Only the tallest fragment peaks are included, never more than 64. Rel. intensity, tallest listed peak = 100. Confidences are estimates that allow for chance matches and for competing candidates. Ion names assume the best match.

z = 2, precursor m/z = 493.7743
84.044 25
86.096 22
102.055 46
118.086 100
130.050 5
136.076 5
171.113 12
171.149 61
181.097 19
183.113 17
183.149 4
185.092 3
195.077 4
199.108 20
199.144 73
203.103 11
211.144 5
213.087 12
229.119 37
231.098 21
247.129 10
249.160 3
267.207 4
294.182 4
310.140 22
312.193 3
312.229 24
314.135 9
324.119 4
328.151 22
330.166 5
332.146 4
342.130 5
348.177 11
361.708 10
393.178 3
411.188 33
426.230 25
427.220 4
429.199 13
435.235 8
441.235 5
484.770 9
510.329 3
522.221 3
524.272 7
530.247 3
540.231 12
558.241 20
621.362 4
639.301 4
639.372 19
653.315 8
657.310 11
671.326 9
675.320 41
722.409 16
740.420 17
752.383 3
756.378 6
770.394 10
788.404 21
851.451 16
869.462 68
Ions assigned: y1 = 118.086, y2 = 247.129, y3 = 348.177, y6 = 675.320, y7 = 788.404, b2 = 199.144, b3 = 312.229, b5 = 510.329, b6 = 639.372, b7 = 740.420, b8 = 869.462, y2-H2O = 229.119, y3-H2O = 330.166, y6-H2O = 657.310, y7-H2O = 770.394, b6-H2O = 621.362, b7-H2O = 722.409, b8-H2O = 851.451, a2 = 171.149, p-H2O++ = 484.770, PT-CO internal = 171.113, PT-H2O internal = 181.097, LP-CO internal = 183.149, PT internal = 199.108, TE-CO internal = 203.103, LP internal = 211.144, TE-H2O internal = 213.087, TE internal = 231.098, LPT-H2O internal = 294.182, PTE-H2O internal = 310.140, LPT internal = 312.193, TET-H2O internal = 314.135, PTE internal = 328.151, TET internal = 332.146, PTET internal = 429.199, LPTE internal = 441.235, PTETE internal = 558.241, imm(E-H2O) = 84.044, imm(L/I) = 86.096, imm(E) = 102.055
Top candidate: VVLPTETEV (confidence 99%)
Modified residues: none; Calculated monoisotopic mass: 985.5332 Da; Precursor error: +0.9 ppm; Bonds covered: 6 of 8; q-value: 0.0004; Protein match: Microtubule-associated protein 4 (MAP4, P27816); Taxon: Homo sapiens; Precursor neutral mass: 985.534 Da

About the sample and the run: organism=Homo sapiens. The sample: run type: fraction series; strain: SK-N-MC expressing HLA-A*02:01; material: cells; health: Ewing sarcoma; treatment: interferon gamma; dose: 100 IU/mL; time: 24 h; extract: HLA class I peptides (bb7.2 immunoprecipitation); fraction: 7. Digestion protocol: none (no protease). The instrument in this experiment was Orbitrap Fusion; ions were fragmented by HCD.